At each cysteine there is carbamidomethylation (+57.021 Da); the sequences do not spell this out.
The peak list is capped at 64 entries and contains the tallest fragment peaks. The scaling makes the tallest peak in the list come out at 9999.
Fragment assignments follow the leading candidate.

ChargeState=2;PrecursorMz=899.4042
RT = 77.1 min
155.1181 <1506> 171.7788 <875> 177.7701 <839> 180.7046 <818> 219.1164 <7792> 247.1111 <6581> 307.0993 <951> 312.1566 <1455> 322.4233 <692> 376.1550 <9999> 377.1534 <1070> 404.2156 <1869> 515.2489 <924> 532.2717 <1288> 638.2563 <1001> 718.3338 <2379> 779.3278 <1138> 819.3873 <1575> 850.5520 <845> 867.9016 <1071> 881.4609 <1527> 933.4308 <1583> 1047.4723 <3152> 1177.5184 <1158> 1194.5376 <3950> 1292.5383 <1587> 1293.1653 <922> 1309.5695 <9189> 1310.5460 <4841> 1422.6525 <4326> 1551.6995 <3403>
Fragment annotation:
mz,ion
404.22,y4
532.27,y5
718.33,y7
819.39,y8
933.43,y9
1047.47,y10
1194.54,y11
1309.57,y12
1422.65,y13
1551.70,y14
247.11,b2
376.16,b3
515.25,y5-NH3
1177.52,y11-NH3
1292.54,y12-NH3
312.16,b3-CH4SO
219.12,a2
Interpretation: M[+15.9949]VEIDFNNTGEQGAEK
Estimated probability: 99%
Formula: C74H116N20O30S
Calculated mass: 1796.7887 Da
Mass error: +2.9 ppm
Bonds covered: 10 of 15
Source protein: Ribosome biogenesis protein BMS1 (BMS1, Q08965)
Protein's organism: Saccharomyces cerevisiae

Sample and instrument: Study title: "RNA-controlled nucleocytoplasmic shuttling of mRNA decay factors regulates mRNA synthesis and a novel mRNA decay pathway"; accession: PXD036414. The sample was sourced from Saccharomyces cerevisiae. Experimental condition: treatment: anti-FLAG pull-down (bait Xrn1-FLAG); extract: SDS-PAGE in-gel tryptic digest. Peptides were produced with trypsin as the protease. Spectra were acquired by HCD fragmentation; the instrument was Q Exactive.